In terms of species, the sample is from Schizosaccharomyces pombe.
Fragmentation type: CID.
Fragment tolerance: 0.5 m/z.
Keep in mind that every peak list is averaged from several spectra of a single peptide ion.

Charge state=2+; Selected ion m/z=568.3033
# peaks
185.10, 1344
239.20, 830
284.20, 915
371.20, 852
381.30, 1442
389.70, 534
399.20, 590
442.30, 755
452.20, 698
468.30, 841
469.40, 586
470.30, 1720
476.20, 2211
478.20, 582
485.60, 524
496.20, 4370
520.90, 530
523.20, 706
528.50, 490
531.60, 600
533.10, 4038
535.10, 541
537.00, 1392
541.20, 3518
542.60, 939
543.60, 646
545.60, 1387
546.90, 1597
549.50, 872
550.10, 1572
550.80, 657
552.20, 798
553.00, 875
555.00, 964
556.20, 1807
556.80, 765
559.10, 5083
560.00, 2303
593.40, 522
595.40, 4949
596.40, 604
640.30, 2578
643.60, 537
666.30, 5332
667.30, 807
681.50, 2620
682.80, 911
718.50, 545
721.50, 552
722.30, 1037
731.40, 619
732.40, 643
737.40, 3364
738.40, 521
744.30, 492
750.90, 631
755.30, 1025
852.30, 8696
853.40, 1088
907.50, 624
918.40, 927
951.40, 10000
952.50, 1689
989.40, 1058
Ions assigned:
185.10 → b2
284.20 → b3
371.20 → a4
381.30 → y3 or b4-H2O
399.20 → b4
442.30 → a5
452.20 → b5-H2O
470.30 → b5
476.20 → y9²⁺
478.20 → y4-H2O
496.20 → y4
523.20 → b6-H2O
533.10 → y10²⁺
541.20 → b6
559.10 → precursor-H2O²⁺
595.40 → y5
596.40 → y5 iso1
640.30 → b7
666.30 → y6
667.30 → y6 iso1
737.40 → y7
738.40 → y7 iso1
755.30 → b8
852.30 → y8
853.40 → y8 iso1
918.40 → b9
951.40 → y9
952.50 → y9 iso1
989.40 → b10
First choice: ALVDAAVDYAK
Match probability: 0.99
Modifications: none
Monoisotopic mass: 1134.5921 Da
Cleavages seen: 10 of 10
Order taken from the database: none